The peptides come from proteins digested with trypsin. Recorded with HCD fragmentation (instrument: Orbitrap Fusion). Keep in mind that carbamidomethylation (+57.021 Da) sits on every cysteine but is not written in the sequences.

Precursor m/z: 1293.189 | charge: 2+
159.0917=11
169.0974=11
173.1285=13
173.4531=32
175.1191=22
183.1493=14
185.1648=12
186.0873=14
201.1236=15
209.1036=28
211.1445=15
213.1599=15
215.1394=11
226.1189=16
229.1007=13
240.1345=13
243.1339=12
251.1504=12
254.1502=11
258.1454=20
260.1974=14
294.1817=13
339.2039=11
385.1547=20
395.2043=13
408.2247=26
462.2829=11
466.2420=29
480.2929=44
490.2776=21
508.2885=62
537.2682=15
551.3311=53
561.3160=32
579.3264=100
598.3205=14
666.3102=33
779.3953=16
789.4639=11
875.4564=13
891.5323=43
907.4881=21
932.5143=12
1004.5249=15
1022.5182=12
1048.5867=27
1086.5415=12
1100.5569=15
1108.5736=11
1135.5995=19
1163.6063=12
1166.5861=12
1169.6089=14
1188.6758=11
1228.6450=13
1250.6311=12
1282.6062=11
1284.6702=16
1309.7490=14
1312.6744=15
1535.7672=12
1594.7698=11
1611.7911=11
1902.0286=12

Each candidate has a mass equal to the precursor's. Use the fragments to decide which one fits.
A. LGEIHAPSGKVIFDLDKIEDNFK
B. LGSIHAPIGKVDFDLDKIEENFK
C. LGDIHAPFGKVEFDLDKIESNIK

B
The matched b and y ions number 2 for A, 15 for B and 2 for C.

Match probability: 99%
Interpreted peaks: 579.33 = b6; 508.29 = b5; 551.33 = a6; 480.29 = a5; 666.31 = y5; 561.32 = b6-H2O; 408.22 = y3; 907.49 = y7; 490.28 = b5-H2O; 258.15 = b3; 1135.60 = y9; 779.40 = y6; 1284.67 = precursor-NH3 2+; 537.27 = y4; 294.18 = y2; 240.13 = b3-H2O; 395.20 = int. GSIH; 1250.63 = y10; 1022.52 = y8; 789.46 = b8; 1611.79 = y13; 1594.77 = y13-NH3; 339.20 = int. APIG; 1188.68 = b12